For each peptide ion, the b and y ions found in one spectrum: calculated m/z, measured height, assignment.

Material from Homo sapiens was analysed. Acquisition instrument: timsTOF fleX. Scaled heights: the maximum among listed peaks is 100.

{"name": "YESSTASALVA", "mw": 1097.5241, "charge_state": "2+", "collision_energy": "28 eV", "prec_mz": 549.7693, "ions": [[293.113,62,"b2"],[380.145,82,"b3"],[568.225,38,"b5"],[639.262,52,"b6"],[726.294,84,"b7"],[797.331,100,"b8"],[910.415,68,"b9"]]}

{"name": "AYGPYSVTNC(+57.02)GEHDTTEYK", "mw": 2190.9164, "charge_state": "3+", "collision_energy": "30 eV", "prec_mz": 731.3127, "ions": [[292.129,53,"b3"],[677.272,100,"y11(2+)"],[727.796,53,"y12(2+)"],[777.330,56,"y13(2+)"],[820.846,59,"y14(2+)"],[893.400,44,"y7"],[950.905,56,"y16(2+)"],[979.415,26,"y17(2+)"]]}

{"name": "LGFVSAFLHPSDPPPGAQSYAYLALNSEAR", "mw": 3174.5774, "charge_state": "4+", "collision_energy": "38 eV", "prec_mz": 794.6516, "ions": [[246.156,72,"y2"],[318.181,39,"b3"],[375.199,34,"y3"],[417.250,44,"b4"],[437.243,48,"y8(2+)"],[462.231,69,"y4"],[504.282,52,"b5"],[518.775,81,"y9(2+)"],[554.293,70,"y10(2+)"],[575.319,31,"b6"],[576.274,19,"y5"],[635.825,49,"y11(2+)"],[636.325,75,"b12(2+)"],[679.341,100,"y12(2+)"],[684.851,65,"b13(2+)"],[689.358,71,"y6"],[733.377,41,"b14(2+)"],[743.370,28,"y13(2+)"],[760.395,71,"y7"],[845.933,52,"b17(2+)"],[873.479,39,"y8"],[953.478,44,"b19(2+)"],[972.530,66,"b9"],[1036.542,81,"y9"],[1069.583,32,"b10"],[1107.579,36,"y10"],[1156.615,35,"b11"],[1270.643,9,"y11"],[1271.642,36,"b12"],[1368.695,20,"b13"],[1465.747,20,"b14"]]}

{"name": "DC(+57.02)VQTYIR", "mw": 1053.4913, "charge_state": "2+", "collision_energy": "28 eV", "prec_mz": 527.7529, "ions": [[375.133,30,"b3"],[451.266,22,"y3"],[552.314,36,"y4"],[680.373,100,"y5"],[779.441,35,"y6"]]}

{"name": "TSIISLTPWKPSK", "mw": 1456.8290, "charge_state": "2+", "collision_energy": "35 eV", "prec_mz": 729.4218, "ions": [[331.198,54,"y3"],[415.255,33,"b4"],[459.293,33,"y4"],[502.287,28,"b5"],[615.371,48,"b6"],[645.372,17,"y5"],[716.419,21,"b7"],[742.425,100,"y6"],[843.472,50,"y7"],[956.556,51,"y8"],[999.551,37,"b9"],[1043.588,86,"y9"],[1127.646,14,"b10"],[1156.672,28,"y10"],[1311.731,21,"b12"]]}

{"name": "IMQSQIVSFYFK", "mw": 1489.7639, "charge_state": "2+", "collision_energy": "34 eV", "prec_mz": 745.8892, "ions": [[245.132,19,"b2"],[294.181,23,"y2"],[373.190,39,"b3"],[457.245,29,"y3"],[460.222,10,"b4"],[588.281,48,"b5"],[604.313,10,"y4"],[691.345,54,"y5"],[701.365,33,"b6"],[790.413,99,"y6"],[800.433,29,"b7"],[887.466,10,"b8"],[903.497,100,"y7"],[1031.556,50,"y8"],[1034.534,24,"b9"],[1118.588,82,"y9"],[1197.597,6,"b10"],[1246.647,42,"y10"],[1377.687,13,"y11"]]}

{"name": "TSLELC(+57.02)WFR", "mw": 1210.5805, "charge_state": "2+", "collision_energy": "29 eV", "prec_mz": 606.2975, "ions": [[431.214,73,"b4"],[508.267,73,"y3"],[668.297,100,"y4"],[781.381,91,"y5"],[910.424,53,"y6"],[1023.508,79,"y7"]]}